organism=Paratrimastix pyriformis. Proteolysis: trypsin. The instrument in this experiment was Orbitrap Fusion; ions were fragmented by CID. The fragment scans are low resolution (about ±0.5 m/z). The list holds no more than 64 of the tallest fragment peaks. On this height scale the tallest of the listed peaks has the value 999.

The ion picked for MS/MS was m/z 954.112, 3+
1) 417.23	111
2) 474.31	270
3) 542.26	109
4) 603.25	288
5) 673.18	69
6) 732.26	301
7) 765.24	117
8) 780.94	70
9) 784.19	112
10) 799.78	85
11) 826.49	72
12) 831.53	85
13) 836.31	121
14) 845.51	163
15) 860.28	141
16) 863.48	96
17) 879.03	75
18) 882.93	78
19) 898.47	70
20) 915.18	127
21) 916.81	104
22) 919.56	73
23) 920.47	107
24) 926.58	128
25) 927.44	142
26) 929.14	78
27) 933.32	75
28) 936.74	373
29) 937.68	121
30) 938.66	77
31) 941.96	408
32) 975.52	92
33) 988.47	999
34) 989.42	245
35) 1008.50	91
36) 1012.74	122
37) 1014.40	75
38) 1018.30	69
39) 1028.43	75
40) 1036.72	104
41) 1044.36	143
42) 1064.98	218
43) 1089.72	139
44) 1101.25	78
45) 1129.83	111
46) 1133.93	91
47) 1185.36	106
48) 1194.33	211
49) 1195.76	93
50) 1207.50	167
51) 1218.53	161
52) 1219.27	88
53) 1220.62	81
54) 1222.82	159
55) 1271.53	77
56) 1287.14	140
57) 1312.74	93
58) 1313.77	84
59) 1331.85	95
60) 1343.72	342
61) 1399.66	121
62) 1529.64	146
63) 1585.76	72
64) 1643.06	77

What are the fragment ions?
417.23: y3 +EIR, 474.31: y4 +G, 603.25: y5 +E, 732.26: y6 +E, 845.51: y7 +L, 1089.72: y9 +DE, 1218.53: y10 +E, 1331.85: y11 +I, 936.74: y16++, 860.28: b5, 988.47: b6 +Q, 1529.64: b11, 765.24: b11++, 1008.50: b15++, 1064.98: b16++ +L, 1129.83: b17++ +E, 1194.33: b18++ +E, 1222.82: b19++ +G, 1287.14: b20++ +E, 1343.72: b21++ or b9, 989.42: b6 M+1

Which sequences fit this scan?
1. (tmt)-LESWDQPEEGEIEDELEEGEIR - near certain

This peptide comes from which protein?
Translation initiation factor 4E (PAPYR_155, A0ABQ8UZE5), residues 524 to 545.